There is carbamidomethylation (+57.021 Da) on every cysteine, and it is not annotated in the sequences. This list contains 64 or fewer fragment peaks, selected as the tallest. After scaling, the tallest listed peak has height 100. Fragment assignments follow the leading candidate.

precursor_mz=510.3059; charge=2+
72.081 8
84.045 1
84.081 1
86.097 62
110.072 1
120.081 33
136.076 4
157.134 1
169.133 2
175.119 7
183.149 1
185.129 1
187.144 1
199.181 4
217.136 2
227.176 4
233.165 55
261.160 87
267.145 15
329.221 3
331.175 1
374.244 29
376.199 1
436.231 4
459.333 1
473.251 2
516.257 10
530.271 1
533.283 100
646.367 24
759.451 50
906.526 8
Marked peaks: {"175.119": "y1+", "436.231": "y4+", "533.283": "y5+", "267.145": "y5++", "646.367": "y6+", "759.451": "y7+", "906.526": "y8+", "261.160": "b2+", "374.244": "b3+", "516.257": "y5-NH3+", "233.165": "a2+", "199.181": "internal LL-CO", "227.176": "internal LL", "86.097": "immonium L/I", "120.081": "immonium F"}
Candidates:
1) LFLLPGGFR: fair
2) LFLIPGGFR: speculative
Mass alone cannot separate the I and L versions.
Precursor neutral mass: 1018.597 Da

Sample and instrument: Species: Methylocystis hydrogenophila. Conditions of this sample: strain: SC2; material: cells. The proteins had been digested by trypsin. Note that the instrument was Q Exactive.